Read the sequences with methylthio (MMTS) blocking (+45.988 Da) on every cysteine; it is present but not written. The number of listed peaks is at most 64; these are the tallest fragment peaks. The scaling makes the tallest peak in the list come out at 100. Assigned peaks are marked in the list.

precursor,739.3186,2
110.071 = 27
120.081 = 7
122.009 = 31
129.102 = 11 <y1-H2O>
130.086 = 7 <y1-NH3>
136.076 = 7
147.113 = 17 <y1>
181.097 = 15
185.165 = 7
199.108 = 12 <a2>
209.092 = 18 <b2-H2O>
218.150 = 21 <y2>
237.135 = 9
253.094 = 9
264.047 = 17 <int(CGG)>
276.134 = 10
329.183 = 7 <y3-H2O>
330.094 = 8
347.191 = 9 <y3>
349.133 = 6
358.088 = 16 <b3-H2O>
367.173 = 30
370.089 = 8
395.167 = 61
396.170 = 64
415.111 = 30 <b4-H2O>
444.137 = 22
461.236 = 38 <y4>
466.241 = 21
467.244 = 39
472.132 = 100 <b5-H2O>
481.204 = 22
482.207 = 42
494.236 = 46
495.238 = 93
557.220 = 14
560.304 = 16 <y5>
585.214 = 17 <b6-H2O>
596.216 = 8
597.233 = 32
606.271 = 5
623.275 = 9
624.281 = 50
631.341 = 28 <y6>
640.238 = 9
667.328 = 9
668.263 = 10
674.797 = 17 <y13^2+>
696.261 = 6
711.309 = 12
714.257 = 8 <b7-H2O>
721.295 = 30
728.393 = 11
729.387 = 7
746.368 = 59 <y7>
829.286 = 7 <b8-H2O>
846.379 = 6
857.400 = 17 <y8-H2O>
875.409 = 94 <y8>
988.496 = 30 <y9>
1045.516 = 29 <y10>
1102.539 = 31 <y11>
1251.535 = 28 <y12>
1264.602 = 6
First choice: EPCGGLEDAVNEAK, probability 0.99
Mods: only the fixed ones
Molecular formula: C59H96N16O24S2
Theoretical neutral mass: 1476.6225 Da
Mass error: +0.1 ppm
Bonds covered: 13 of 13
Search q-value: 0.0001
From protein: Collagen alpha-1(VI) chain (Col6a1, D3ZUL3)
Residues: 175-188
Order taken from the database: none

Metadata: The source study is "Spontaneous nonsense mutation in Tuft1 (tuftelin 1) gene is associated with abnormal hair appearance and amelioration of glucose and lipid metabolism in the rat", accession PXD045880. The sample was prepared from Rattus norvegicus. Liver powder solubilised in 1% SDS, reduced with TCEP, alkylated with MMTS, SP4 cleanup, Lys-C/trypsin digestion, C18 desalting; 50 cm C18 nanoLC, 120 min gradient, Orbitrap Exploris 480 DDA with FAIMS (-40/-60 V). Experimental condition: strain: BXH6 recombinant inbred; material: liver; genotype: wild type. The protease used was trypsin. Setup: Orbitrap Exploris 480, HCD.